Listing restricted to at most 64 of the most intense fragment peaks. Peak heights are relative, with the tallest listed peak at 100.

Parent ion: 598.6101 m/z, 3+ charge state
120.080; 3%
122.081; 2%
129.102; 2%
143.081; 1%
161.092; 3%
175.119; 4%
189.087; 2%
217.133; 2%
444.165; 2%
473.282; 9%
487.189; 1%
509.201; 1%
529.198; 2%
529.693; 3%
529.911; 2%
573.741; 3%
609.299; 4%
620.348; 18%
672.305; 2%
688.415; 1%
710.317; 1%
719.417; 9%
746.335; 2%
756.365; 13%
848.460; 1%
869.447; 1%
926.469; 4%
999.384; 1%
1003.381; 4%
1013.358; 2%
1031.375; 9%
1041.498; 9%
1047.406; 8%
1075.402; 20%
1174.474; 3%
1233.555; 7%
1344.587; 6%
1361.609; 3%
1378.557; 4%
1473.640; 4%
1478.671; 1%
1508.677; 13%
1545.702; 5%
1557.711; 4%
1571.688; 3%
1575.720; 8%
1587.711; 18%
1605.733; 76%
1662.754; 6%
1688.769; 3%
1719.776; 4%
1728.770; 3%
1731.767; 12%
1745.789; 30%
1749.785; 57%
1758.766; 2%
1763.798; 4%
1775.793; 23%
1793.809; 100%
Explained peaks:
- 175.119: y1
- 473.282: y4
- 620.348: y5
- 719.417: y6
- 1233.555: y10
- 1361.609: y11
- 1508.677: y12
- 1605.733: y13
- 189.087: b2
- 1075.402: b9
- 1174.474: b10
- 1378.557: b12
- 1344.587: y11-NH3
- 672.305: y11-H2O^2
- 746.335: y12-NH3^2
- 1587.711: y13-H2O
- 1688.769: y14-H2O
- 1473.640: b13-H2O
- 161.092: a2
- 1047.406: a9
- 1793.809: prec
- 120.080: imm F
Best candidate: STPFQPYSEVFGIQR with a calcium ion in place of two protons (+37.947 Da); the site is not settled
Probability correct: 45%
Close rivals: STPFQPYSEVFGLQR, carrying a calcium ion in place of two protons (+37.947 Da) at an undetermined site, probability 45%
These differ only by I and L, which have the same mass.
Precursor neutral mass: 1792.808 Da

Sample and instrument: Sampled organism(s): Arabidopsis thaliana. Digestion was done with trypsin. Spectra were acquired on Q Exactive. Peaks come from MaxQuant's processed lists, in which most multiply charged fragments are given as 1+.